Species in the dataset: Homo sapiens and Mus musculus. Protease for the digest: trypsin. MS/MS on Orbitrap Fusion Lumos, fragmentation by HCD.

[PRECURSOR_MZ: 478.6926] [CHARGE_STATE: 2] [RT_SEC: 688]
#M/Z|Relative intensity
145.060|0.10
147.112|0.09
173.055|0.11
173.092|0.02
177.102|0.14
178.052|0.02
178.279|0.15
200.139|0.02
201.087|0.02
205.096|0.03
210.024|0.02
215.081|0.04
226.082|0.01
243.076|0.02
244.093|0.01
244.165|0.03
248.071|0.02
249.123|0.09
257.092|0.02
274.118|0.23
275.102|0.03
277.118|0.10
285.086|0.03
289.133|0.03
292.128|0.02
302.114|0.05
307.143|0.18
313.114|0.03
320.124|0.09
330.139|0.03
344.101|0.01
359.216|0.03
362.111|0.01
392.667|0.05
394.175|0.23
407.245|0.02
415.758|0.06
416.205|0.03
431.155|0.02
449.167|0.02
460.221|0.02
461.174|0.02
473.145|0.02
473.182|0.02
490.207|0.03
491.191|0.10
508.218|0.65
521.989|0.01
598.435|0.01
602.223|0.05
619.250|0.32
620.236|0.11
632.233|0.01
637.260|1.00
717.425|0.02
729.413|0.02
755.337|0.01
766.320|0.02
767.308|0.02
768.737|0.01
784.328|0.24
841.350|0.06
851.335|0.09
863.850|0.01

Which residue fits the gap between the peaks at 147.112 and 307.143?
Observed 160.031, residue mass 160.031, matched to cysteine (C) with carbamidomethylation.

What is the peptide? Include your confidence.
DGFENSC[Carbamidomethyl]K [0.99]

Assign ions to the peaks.
147.112: y1 +K
307.143: y2 +C[Carbamidomethyl]
394.175: y3 +S
508.218: y4 +N
637.260: y5 +E
784.328: y6 +F
392.667: y6++
841.350: y7 +G
173.055: b2 +DG
320.124: b3 +F
449.167: b4 +E
289.133: y2-H2O
490.207: y4-H2O
491.191: y4-NH3
619.250: y5-H2O
620.236: y5-NH3
766.320: y6-H2O
767.308: y6-NH3
302.114: b3-H2O
431.155: b4-H2O
632.233: b6-H2O
145.060: a2
292.128: a3
177.102: internal-GF-CO
205.096: internal-GF
226.082: internal-EN-H2O
244.093: internal-EN
248.071: internal-SC[Carbamidomethyl]
249.123: internal-FE-CO
277.118: internal-FE
344.101: internal-NSC[Carbamidomethyl]-H2O
362.111: internal-NSC[Carbamidomethyl]

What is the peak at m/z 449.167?
The ion at m/z 449.167 is b4, corresponding to the first 4 residues (DGFE), charge 1+.